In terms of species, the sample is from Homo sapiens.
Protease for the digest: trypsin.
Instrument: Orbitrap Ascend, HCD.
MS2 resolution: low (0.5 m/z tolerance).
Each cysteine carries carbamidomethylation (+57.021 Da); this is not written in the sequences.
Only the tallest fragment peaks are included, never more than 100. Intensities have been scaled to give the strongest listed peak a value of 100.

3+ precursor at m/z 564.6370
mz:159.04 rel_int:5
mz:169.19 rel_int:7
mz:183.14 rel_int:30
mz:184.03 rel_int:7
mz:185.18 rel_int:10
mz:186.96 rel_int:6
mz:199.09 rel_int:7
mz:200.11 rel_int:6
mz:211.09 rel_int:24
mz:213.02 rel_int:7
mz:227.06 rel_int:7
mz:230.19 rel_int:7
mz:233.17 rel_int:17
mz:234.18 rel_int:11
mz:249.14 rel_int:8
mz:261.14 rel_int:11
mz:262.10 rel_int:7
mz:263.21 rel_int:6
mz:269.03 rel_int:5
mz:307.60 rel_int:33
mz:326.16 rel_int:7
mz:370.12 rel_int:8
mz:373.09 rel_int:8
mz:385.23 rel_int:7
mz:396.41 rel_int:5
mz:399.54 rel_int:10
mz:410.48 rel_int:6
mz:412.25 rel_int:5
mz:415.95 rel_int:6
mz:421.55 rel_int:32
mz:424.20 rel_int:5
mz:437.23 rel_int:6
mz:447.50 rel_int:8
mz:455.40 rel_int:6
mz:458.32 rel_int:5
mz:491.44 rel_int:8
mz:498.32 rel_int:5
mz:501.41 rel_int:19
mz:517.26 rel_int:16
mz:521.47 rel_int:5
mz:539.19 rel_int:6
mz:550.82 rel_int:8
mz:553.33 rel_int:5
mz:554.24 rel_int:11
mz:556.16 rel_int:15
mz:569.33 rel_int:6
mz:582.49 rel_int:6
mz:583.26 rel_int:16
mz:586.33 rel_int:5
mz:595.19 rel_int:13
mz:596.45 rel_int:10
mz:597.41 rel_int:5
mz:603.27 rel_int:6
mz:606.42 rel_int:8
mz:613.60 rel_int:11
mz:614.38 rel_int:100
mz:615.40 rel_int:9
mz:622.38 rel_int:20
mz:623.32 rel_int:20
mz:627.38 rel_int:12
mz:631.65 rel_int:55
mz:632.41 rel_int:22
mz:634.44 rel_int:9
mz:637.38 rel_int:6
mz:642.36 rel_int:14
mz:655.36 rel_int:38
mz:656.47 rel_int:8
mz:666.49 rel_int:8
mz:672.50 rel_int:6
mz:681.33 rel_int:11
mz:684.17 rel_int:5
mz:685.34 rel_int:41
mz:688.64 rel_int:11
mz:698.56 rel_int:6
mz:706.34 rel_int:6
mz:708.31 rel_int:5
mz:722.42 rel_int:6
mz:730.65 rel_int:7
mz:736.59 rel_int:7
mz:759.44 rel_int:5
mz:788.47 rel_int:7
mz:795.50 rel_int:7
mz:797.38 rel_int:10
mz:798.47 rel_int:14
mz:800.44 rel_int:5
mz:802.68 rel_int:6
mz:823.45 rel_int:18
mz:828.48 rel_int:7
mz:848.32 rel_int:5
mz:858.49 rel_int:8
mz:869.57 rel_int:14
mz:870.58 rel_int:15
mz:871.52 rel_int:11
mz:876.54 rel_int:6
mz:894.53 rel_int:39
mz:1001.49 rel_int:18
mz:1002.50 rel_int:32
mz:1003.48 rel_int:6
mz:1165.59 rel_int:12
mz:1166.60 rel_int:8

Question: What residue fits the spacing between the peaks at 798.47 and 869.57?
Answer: The interval measures 71.10 and matches alanine (A), residue mass 71.04.

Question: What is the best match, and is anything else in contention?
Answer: TPVEEVPAAIAPFQGR[+10.0083], very strong, 99%

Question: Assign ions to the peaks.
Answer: {"y1+": 185.18, "b2+": 199.09, "y5++": 307.60, "y3+": 370.12, "b8++": 412.25, "y4+": 517.26, "b5+": 556.16, "y5+": 614.38, "y5+ iso1": 615.40, "a6+": 627.38, "b6-H2O+": 637.38, "b6+": 655.36, "b6+ iso1": 656.47, "y6+": 685.34, "y7+": 798.47, "b8+": 823.45, "y8+": 869.57, "b9+": 894.53}

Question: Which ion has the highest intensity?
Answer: You are looking at y5+ at m/z 614.38, which corresponds to the last 5 residues (PFQGR), charge 1+.